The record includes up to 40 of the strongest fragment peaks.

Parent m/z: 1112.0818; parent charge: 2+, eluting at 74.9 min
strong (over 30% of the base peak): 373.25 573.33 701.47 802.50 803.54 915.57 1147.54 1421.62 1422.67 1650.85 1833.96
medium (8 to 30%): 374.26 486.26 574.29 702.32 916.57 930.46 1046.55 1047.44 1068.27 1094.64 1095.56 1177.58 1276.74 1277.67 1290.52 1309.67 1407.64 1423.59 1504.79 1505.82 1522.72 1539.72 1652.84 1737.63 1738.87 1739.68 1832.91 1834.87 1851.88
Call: AVITATQMMETMITQSLPTR
Confidence: very strong, 99%
Formula: C93H163N25O31S3 | Theoretical neutral mass: 2222.1109 Da | Precursor mass error: +17.2 ppm | Intensity explained: 82% | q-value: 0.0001 | Neutral mass: 2222.149 Da
Ions assigned:
373.25 y3
486.26 y4
573.33 y5
701.47 y6
802.50 y7
915.57 y8
1046.55 y9
1147.54 y10
1276.74 y11
1407.64 y12
1177.58 b11
1421.62 b13
1522.72 b14
1650.85 b15
1737.63 b16
930.46 b9-NH3
1290.52 b12-H2O
1504.79 b14-H2O
1832.91 b17-H2O
1833.96 b17-NH3
374.26 y3 isotope
574.29 y5 isotope
702.32 y6 isotope
803.54 y7 isotope
916.57 y8 isotope
1277.67 y11 isotope
1422.67 b13 isotope
1505.82 b14-H2O isotope
1834.87 b17-NH3 isotope

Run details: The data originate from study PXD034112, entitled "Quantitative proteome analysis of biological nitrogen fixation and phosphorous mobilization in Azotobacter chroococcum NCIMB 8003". Recorded for this sample: organism: Azotobacter chroococcum; strain: NCIMB 8003; material: cells. Protein cleavage by trypsin. Acquisition details: instrument Orbitrap Fusion, fragmentation CID. Fragment masses are of low resolution, good to about 0.5 m/z.